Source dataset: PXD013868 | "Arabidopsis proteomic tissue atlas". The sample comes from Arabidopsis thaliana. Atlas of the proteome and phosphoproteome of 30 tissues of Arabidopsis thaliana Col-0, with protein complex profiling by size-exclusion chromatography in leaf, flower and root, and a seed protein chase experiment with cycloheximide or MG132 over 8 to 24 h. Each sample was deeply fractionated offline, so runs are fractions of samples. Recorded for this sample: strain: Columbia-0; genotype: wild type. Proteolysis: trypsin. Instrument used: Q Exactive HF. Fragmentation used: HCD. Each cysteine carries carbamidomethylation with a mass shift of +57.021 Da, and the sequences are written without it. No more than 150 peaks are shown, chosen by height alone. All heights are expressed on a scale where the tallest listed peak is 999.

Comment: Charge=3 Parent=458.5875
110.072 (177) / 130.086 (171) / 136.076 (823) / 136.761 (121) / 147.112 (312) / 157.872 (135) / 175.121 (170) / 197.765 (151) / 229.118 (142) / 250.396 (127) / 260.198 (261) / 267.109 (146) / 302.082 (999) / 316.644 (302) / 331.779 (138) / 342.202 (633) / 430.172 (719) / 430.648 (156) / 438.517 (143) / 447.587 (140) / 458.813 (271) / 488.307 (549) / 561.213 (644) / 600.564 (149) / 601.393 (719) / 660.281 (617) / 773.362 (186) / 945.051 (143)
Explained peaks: y1 at 147.112, y2 at 260.198, y4 at 488.307, y5 at 601.393, b3 at 430.172, b4 at 561.213, b5 at 660.281, b6 at 773.362, y1-NH3 at 130.086, internal-LD at 229.118, internal-EH at 267.109, internal-LLD at 342.202, H immonium at 110.072, Y immonium at 136.076
Peptide: YEHMVLLDLIK, probability 99%
Elemental formula: C64H104N14O17S
Mass error: -1.3 ppm
Matched intensity: 66%